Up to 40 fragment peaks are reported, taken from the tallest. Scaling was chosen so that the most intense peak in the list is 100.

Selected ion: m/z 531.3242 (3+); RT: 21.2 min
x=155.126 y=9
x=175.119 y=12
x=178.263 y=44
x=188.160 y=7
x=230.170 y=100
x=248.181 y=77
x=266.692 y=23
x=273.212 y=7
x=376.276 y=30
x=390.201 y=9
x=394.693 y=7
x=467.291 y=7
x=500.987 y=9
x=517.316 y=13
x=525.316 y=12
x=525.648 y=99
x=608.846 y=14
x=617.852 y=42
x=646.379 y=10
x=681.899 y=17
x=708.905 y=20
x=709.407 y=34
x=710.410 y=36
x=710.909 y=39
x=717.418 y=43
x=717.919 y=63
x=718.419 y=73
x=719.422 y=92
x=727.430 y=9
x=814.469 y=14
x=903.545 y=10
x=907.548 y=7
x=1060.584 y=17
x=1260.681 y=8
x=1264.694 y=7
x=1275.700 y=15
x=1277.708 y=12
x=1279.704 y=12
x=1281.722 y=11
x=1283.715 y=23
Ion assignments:
- 230.17: whole tag
- 266.69: y2^2+
- 376.28: y1
- 390.20: b1
- 525.32: p-H2O^3+
- 525.65: p-NH3^3+
- 608.85: b6^2+
- 727.43: y4-NH3
- 1060.58: b5
Possible sequences:
1) (+229.16)-C(+57.02)TK(+229.16)PDRK(+229.16): probable, 95%
Mods: a TMT 6/10/11-plex tag on the N-terminus, carbamidomethylation on C1, a TMT 6/10/11-plex tag on K3 and a TMT 6/10/11-plex tag on K7; Molecular formula: C60[13C]12H125N16[15N]3O18S; Bonds covered: 3 of 6; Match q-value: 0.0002

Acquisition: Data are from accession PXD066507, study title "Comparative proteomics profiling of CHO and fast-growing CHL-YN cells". The sample was sourced from Cricetulus griseus. Experimental condition: tmt channels: CHO-K1-IgG cells, CHL-YN-IgG cells, lung tissue (triplicates); fraction: 12. Proteolysis: trypsin. Fragmentation by HCD; spectra measured on Orbitrap Fusion Lumos.